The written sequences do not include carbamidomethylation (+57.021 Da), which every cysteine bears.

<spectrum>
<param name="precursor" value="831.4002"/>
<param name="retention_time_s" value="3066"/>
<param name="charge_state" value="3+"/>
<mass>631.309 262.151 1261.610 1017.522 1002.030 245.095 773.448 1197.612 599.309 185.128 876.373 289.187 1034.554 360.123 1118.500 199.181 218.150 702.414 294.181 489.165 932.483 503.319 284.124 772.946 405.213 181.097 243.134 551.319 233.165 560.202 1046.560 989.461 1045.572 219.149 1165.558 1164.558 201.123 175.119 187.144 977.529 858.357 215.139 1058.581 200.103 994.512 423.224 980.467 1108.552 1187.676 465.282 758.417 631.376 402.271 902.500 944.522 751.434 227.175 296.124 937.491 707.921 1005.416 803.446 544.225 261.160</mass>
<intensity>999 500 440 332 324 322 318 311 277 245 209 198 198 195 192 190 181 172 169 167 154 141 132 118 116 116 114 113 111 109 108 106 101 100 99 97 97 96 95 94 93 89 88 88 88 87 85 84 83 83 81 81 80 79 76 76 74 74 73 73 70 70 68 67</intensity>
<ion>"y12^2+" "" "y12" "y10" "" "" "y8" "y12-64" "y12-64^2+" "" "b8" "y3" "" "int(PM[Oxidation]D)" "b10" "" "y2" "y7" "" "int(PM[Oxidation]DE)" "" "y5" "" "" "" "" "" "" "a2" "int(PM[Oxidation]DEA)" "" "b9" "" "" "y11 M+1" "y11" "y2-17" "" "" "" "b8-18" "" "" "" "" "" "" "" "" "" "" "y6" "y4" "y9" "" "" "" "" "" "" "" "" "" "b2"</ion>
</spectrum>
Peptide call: LFGQEDDALEIPM[Oxidation]DEAAQTLAAK, near certain
Modifications: oxidation on M13
Chemical formula: C107H170N26O40S
Precursor mass error: -0.0 ppm
Backbone bonds with an ion: 15 of 22
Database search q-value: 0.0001
From protein: Ig domain protein (Cthe_2348, A3DHX1)
Taxon: Acetivibrio thermocellus

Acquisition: The sample: organism: SEM1b microbial consortium (Ruminiclostridium thermocellum, Coprothermobacter proteolyticus, Methanothermobacter thermautotrophicus and others); material: cells from culture; medium: spruce cellulose medium; time: 23 h. Digestion of the proteins employed trypsin. The instrument was Q Exactive, and the fragmentation method was HCD.